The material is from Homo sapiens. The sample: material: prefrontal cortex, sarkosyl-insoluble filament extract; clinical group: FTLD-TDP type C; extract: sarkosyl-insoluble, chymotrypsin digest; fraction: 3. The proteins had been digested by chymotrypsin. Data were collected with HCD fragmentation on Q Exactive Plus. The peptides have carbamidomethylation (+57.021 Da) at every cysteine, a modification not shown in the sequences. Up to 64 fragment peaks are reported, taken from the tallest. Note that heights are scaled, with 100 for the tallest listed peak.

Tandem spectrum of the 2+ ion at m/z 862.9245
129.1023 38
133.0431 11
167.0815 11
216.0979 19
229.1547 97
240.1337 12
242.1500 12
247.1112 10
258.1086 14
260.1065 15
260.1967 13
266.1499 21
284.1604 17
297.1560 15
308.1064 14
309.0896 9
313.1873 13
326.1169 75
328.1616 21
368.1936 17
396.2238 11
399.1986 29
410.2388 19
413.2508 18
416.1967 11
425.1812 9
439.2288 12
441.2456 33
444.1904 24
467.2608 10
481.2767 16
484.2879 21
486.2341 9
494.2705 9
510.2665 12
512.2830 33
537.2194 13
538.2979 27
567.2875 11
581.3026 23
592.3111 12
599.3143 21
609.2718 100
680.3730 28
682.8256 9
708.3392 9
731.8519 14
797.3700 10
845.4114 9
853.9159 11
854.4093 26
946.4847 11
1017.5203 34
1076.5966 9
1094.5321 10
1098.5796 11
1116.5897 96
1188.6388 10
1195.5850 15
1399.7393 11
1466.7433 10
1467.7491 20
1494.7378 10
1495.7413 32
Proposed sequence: KVLSSSGSEAAVPSVCF
Chance of being right: 90%
Runners-up: n/a
Modified residues: only the fixed ones; Elemental formula: C74H121N19O26S; Monoisotopic mass: 1723.8451 Da; Precursor mass error: -6.2 ppm; Explained intensity: 36%; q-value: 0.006; Protein: Plectin (PLEC, Q15149); Location: 977-993; Precursor neutral mass: 1723.834 Da; Order not shown by the fragments: K1-A10, P13-S14, C16-F17
Fragment ions:
  326.12 y2
  425.18 y3
  609.27 y5
  708.34 y6
  946.48 b10
  1017.52 b11
  1116.59 b12
  1399.74 b15
  308.11 y2-H2O
  1098.58 b12-H2O
  854.41 precursor-NH3++
  242.15 internal AAV
  266.15 internal VPS-H2O
  284.16 internal VPS
  444.19 internal PSVC
  133.04 Imm-C(cam)